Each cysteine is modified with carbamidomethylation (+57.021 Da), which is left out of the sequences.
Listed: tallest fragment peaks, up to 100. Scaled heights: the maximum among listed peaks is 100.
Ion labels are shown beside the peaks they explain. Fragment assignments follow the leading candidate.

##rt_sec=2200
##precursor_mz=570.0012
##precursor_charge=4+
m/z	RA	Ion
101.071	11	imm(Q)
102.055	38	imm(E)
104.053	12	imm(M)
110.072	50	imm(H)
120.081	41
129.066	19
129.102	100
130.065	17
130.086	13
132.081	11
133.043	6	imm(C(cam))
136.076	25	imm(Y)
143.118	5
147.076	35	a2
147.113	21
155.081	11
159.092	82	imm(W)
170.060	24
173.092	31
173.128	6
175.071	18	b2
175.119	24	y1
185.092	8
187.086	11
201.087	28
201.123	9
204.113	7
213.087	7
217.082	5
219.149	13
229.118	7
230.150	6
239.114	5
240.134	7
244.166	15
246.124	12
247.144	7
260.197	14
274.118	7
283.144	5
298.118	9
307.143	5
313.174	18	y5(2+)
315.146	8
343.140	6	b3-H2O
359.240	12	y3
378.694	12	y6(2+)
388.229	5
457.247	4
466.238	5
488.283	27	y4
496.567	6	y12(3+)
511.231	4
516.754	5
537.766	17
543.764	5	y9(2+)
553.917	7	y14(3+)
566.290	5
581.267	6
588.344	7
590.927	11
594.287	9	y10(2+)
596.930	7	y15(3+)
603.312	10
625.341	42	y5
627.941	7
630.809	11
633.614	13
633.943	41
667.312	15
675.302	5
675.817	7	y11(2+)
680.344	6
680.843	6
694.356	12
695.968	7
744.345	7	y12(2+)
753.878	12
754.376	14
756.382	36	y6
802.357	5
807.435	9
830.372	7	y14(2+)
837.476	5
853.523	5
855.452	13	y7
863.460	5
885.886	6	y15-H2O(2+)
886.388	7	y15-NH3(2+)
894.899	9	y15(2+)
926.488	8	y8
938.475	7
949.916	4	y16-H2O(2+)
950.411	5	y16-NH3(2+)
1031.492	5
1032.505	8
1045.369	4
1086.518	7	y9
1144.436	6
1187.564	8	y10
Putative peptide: SSWQEGDHYTCAVMHEALR, 0.99
Modifications: only the fixed ones
Monoisotopic mass: 2275.9739 Da
Precursor mass error: +0.8 ppm
Share of listed intensity explained: 42%
Cleavages seen: 14 of 18

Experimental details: Proteolytic enzyme: trypsin. Instrument | Q Exactive HF-X.